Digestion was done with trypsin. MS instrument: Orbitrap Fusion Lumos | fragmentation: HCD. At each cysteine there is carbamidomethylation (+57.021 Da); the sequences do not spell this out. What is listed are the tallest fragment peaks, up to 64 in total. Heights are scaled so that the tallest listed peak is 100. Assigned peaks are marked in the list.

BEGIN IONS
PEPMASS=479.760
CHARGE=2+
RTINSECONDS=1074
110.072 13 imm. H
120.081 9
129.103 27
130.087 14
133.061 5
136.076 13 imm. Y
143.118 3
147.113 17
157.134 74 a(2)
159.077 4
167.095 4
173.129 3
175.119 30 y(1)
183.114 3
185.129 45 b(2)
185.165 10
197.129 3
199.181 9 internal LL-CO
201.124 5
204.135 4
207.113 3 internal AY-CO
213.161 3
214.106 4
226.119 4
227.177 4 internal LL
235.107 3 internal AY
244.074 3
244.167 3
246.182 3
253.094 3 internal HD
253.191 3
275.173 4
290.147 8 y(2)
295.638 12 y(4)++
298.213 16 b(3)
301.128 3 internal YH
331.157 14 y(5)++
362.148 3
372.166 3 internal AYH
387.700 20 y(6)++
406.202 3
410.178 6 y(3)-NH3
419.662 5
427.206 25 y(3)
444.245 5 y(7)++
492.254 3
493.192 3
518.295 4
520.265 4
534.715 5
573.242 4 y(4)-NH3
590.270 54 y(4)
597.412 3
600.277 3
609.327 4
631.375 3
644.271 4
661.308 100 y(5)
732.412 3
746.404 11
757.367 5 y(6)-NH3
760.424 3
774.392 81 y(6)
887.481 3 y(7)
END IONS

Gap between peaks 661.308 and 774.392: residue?
The spacing of 113.084 matches leucine or isoleucine (L/I), whose residue mass is 113.084.

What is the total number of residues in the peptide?
Peptide length = 8 residues.

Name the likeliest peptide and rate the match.
* ALLAYHDR 99%

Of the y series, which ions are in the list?
y1, y2, y3, y4, y5, y6 and y7.

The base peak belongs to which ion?
m/z 661.308, ion y(5), the last 5 residues (AYHDR), charge 1+.

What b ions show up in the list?
b2 and b3.